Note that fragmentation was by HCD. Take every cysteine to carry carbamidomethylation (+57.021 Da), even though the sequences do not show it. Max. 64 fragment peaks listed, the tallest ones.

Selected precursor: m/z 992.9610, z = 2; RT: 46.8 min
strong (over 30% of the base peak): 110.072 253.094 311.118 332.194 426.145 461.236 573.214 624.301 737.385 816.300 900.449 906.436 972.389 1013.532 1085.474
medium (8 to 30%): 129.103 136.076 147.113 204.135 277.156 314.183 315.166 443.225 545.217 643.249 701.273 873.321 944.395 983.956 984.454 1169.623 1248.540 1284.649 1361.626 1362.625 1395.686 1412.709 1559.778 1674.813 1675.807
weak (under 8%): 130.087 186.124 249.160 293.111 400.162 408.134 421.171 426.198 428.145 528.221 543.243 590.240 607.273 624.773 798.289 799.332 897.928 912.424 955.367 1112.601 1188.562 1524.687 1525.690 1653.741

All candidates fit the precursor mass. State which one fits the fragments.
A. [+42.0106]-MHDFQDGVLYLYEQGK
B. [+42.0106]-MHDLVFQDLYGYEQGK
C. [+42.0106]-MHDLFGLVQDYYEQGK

Select A ([+42.0106]-MHDFQDGVLYLYEQGK). Matched b and y ions per candidate: 29 for A, 13 for B and 13 for C.

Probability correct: 99%
Peak annotations: 110.072 imm. H, 129.103 y1-H2O, 130.087 y1-NH3, 136.076 imm. Y, 147.113 y1, 186.124 y2-H2O, 204.135 y2, 249.160 internal LY-CO, 253.094 internal HD, 277.156 internal LY, 293.111 internal YE, 311.118 b2, 314.183 y3-H2O, 315.166 y3-NH3, 332.194 y3, 400.162 internal HDF, 408.134 b3-H2O, 421.171 internal YEQ, 426.145 b3, 443.225 y4-H2O, 461.236 y4, 528.221 internal HDFQ, 543.243 b9 2+, 545.217 a4, 573.214 b4, 607.273 y5-NH3, 624.301 y5, 624.773 b10 2+, 701.273 b5, 737.385 y6, 798.289 b6-H2O, 816.300 b6, 873.321 b7, 897.928 y15-NH3 2+, 900.449 y7, 906.436 y15 2+, 944.395 a8, 955.367 b8-NH3, 972.389 b8, 983.956 parent-H2O 2+, 984.454 parent-NH3 2+, 1013.532 y8, 1085.474 b9, 1112.601 y9, 1169.623 y10, 1248.540 b10, 1284.649 y11, 1361.626 b11, 1362.625 b11 M+1, 1395.686 y12-NH3, 1412.709 y12, 1524.687 b12, 1525.690 b12 M+1, 1559.778 y13, 1653.741 b13, 1674.813 y14, 1675.807 y14 M+1